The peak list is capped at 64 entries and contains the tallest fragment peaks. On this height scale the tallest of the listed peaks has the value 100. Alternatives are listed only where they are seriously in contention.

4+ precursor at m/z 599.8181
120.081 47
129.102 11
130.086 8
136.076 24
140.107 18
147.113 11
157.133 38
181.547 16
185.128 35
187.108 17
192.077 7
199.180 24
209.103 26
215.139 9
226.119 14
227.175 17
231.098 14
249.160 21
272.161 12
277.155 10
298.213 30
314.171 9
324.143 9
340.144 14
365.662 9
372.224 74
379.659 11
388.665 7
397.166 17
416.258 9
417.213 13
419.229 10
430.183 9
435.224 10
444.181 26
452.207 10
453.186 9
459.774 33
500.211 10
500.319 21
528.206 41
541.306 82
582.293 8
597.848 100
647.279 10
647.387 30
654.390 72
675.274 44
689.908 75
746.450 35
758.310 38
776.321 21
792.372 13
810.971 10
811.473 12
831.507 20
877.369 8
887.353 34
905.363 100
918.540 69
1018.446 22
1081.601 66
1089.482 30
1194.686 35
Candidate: AHMGMFTELAILYSK(+56.03)FKPQK
Confidence: fairly confident
Competing matches: none found
PTMs: propionylation on K15
Theoretical neutral mass: 2395.2432 Da
Share of listed intensity explained: 93%
Cleavages seen: 17 of 19
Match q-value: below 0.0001
Observed mass: 2395.243 Da
Peak labels: imm F (120.08) | y1-H2O (129.10) | y1-NH3 (130.09) | imm Y (136.08) | y1 (147.11) | internal LA-CO (157.13) | internal LA (185.13) | internal IL-CO (199.18) | b2 (209.10) | internal PQ (226.12) | internal IL (227.18) | internal TE (231.10) | internal LY-CO (249.16) | internal SK(+56.03) (272.16) | internal LY (277.16) | internal LAI (298.21) | internal ELA (314.17) | b3 (340.14) | y3 (372.22) | b7-H2O++ (379.66) | b7++ (388.67) | b4 (397.17) | y6++ (416.26) | internal YSK(+56.03)-H2O (417.21) | internal SK(+56.03)F (419.23) | internal YSK(+56.03) (435.22) | b8-H2O++ (444.18) | b8++ (453.19) | y7++ (459.77) | a5 (500.21) | y4 (500.32) | b5 (528.21) | y8++ (541.31) | internal YSK(+56.03)F (582.29) | y9++ (597.85) | a6 (647.28) | y5 (647.39) | y10++ (654.39) | b6 (675.27) | y11++ (689.91) | y12++ (746.45) | b7-H2O (758.31) | b7 (776.32) | y13++ (810.97) | y13++ 13C (811.47) | y6 (831.51) | a8 (877.37) | b8-H2O (887.35) | b8 (905.36) | y7 (918.54) | b9 (1018.45) | y8 (1081.60) | b10 (1089.48) | y9 (1194.69)

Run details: The study covers Escherichia coli and Homo sapiens. The sample: strain: A549; material: cells; treatment: 4% formaldehyde fixation; dose: 1 mM labeling reagent; time: 30 min labeling; medium: Ham's F-12K with 10% FBS. Proteolytic enzyme: trypsin. Instrument: Orbitrap Eclipse; fragmentation: HCD.